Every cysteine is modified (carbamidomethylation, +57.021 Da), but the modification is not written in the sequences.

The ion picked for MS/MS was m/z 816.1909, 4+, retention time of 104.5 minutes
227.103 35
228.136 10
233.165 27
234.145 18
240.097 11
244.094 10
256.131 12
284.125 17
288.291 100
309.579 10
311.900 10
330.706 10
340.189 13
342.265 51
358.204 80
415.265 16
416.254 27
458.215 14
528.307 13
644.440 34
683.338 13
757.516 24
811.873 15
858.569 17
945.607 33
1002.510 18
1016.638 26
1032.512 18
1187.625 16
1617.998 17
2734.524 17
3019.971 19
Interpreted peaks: 233.165 [a2] | 234.145 [y2] | 284.125 [int. DPA] | 340.189 [int. PEL] | 644.440 [y6] | 757.516 [y7] | 858.569 [y8] | 945.607 [y9] | 1002.510 [b19^2+] | 1016.638 [y10]
Suggested sequence: FIDNTDPAGIDHQIAQLGPELASTLVVVISK
Probability correct: 60%
Alternatives: something else (confidence 40%)

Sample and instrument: Conditions of this sample: organism: Arabidopsis thaliana; strain: Columbia; material: submerged culture medium; genotype: wild type; medium: B5 liquid medium with 1% sucrose; extract: Lys-C/trypsin digest. Cleaved with trypsin. The instrument was Q Exactive, and the fragmentation method was HCD.